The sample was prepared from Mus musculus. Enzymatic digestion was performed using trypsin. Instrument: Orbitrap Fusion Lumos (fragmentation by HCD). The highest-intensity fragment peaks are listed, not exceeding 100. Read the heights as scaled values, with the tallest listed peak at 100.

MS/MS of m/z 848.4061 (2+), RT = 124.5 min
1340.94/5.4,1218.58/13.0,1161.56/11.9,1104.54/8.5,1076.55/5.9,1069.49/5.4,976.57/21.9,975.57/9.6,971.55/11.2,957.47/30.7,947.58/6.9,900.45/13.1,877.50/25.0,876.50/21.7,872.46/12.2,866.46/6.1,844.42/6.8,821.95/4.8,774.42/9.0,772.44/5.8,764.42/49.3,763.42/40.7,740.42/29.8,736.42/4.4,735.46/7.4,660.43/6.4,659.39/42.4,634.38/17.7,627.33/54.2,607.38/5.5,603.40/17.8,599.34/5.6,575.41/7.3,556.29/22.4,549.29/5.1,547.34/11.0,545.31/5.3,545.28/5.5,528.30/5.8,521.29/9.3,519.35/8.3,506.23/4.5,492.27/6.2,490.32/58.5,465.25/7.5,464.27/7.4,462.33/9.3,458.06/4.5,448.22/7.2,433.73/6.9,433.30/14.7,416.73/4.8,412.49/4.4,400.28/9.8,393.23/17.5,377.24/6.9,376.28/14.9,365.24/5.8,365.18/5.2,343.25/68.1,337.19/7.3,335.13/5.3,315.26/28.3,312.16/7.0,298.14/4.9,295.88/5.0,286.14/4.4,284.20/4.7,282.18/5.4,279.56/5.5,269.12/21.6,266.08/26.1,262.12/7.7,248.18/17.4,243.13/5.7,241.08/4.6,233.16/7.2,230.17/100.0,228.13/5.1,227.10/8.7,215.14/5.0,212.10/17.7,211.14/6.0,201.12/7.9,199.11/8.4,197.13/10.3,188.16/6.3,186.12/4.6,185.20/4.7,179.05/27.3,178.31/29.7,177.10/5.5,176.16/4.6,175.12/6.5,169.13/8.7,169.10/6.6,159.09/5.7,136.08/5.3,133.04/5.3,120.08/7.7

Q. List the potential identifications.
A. [TMT6plex]-YYALC[Carbamidomethyl]GFGGVLSC[Carbamidomethyl] (confidence 0.99)

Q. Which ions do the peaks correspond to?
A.
| m/z | ion |
|---|---|
| 179.05 | y1 |
| 266.08 | y2 |
| 1069.49 | y10 |
| 393.23 | b1 |
| 556.29 | b2 |
| 627.33 | b3 |
| 740.42 | b4 |
| 900.45 | b5 |
| 957.47 | b6 |
| 1104.54 | b7 |
| 1161.56 | b8 |
| 1218.58 | b9 |
| 365.24 | a1 |
| 528.30 | a2 |
| 599.34 | a3 |
| 872.46 | a5 |
| 1076.55 | a7 |
| 262.12 | int(GFG) |
| 120.08 | imm(F) |
| 133.04 | imm(C(cam)) |
| 136.08 | imm(Y) |
| 230.17 | tag ion |

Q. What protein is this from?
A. Solute carrier family 25 member 3 (Slc25a3, Q8VEM8), residues 59 to 71.